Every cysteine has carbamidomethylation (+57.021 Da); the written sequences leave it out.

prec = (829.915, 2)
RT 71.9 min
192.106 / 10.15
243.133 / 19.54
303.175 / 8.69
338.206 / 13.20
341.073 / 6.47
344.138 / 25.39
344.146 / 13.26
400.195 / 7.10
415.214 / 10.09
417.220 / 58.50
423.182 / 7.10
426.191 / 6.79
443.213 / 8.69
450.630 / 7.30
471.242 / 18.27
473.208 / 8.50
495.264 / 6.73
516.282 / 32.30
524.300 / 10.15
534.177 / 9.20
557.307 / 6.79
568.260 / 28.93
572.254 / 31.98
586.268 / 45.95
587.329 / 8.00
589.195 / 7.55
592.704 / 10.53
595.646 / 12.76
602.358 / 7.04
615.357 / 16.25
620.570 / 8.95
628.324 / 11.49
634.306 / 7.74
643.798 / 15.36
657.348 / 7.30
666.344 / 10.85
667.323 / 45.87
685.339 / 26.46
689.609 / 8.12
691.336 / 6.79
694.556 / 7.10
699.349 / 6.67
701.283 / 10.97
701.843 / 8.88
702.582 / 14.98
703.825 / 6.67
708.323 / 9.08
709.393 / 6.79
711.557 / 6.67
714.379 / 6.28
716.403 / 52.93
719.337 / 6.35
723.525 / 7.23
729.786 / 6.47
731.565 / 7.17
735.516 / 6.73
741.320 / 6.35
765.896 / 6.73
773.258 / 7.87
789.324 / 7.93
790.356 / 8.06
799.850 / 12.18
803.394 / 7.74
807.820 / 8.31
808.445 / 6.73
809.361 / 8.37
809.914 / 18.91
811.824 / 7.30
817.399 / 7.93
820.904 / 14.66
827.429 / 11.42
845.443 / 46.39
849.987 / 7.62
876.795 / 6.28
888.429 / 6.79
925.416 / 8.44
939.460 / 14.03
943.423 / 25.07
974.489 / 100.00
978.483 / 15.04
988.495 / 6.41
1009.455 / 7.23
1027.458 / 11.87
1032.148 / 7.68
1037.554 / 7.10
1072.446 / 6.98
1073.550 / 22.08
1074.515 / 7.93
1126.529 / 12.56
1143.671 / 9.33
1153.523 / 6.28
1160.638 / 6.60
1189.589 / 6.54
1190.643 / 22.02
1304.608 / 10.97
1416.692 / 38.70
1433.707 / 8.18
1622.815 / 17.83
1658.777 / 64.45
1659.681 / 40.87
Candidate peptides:
1) ELLDDVEETVVNQR, probability 0.99
Bonds covered: 10 of 13 | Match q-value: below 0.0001 | Protein match: RNA-binding protein 34 (RBM34, F6QT33) | Protein positions: 156-169 | Protein's organism: Bos taurus | Observed mass: 1657.815 Da
Ion assignments:
m/z 243.13: b2
m/z 303.18: y2
m/z 338.21: b3-H2O
m/z 344.15: int. LDD
m/z 400.20: y3-NH3
m/z 417.22: y3
m/z 443.21: int. LDDV
m/z 471.24: b4
m/z 516.28: y4
m/z 568.26: b5-H2O
m/z 586.27: b5
m/z 615.36: y5
m/z 643.80: y11-NH3 2+
m/z 667.32: b6-H2O
m/z 685.34: b6
m/z 716.40: y6
m/z 820.90: precursor-H2O 2+
m/z 827.43: y7-H2O
m/z 845.44: y7
m/z 925.42: b8-H2O
m/z 943.42: b8
m/z 974.49: y8
m/z 1073.55: y9
m/z 1416.69: y12

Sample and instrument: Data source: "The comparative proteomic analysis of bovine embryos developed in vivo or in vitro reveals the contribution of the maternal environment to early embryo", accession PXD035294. Sample from Bos taurus. Recorded for this sample: material: pool of 4 embryos; time: blastocyst. Protease used: trypsin. Note that the instrument was timsTOF.